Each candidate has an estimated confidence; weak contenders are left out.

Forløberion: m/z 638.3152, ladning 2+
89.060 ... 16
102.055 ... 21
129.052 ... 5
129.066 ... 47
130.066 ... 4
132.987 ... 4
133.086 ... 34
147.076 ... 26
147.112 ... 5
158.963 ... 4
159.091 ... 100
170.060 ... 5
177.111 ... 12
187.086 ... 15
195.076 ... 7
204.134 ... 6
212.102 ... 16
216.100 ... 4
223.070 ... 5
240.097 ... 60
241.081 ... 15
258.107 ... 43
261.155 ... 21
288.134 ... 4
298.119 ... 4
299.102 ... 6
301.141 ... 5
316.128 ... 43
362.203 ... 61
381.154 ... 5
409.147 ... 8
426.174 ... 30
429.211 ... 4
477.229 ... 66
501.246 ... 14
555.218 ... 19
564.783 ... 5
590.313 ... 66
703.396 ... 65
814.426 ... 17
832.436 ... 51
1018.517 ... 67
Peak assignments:
y1 147.11
y2 204.13
y3 261.16
y4 362.20
y5 477.23
y6 590.31
y7 703.40
y8 832.44
y9 1018.52
b2 258.11
y8-H2O 814.43
y9-NH3 2+ 501.25
y10-H2O 2+ 564.78
b2-H2O 240.10
b2-NH3 241.08
b3-H2O 426.17
b4-H2O 555.22
a1 102.06
internal WE-CO 288.13
internal WE-H2O 298.12
internal WE 316.13
internal WEL 429.21
immonium W 159.09
Best hit: EQWELIDTGGK 99%
Modifications: none
Chemical formula: C56H86N14O20
Calculated monoisotopic mass: 1274.6143 Da
Explained intensity: 78%
Backbone bonds with an ion: 9 of 10
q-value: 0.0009
Observed mass: 1274.616 Da
Residues the ladder does not order: E1-Q2

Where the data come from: Species: Arabidopsis thaliana. The study asks how GSK3 (ASKβ/AtSK31)-mediated phosphorylation of the chromatin protein DEK3 at T313 changes nuclear DEK3 protein complexes in Arabidopsis. GFP immunoprecipitations from cross-linked nuclear extracts of seedlings expressing wild-type DEK3-GFP, phospho-null T313A or phospho-mimic T313D DEK3-GFP were compared with untagged Col-0 controls, in three batches. Sample details: material: seedling nuclei; time: 10 days old; genotype: DEK3 T313D-GFP (phospho-mimic); treatment: GFP immunoprecipitation; extract: anti-GFP pull-down of cross-linked nuclear extract. Proteins were digested with trypsin. Instrument = Q Exactive; fragmentation = HCD.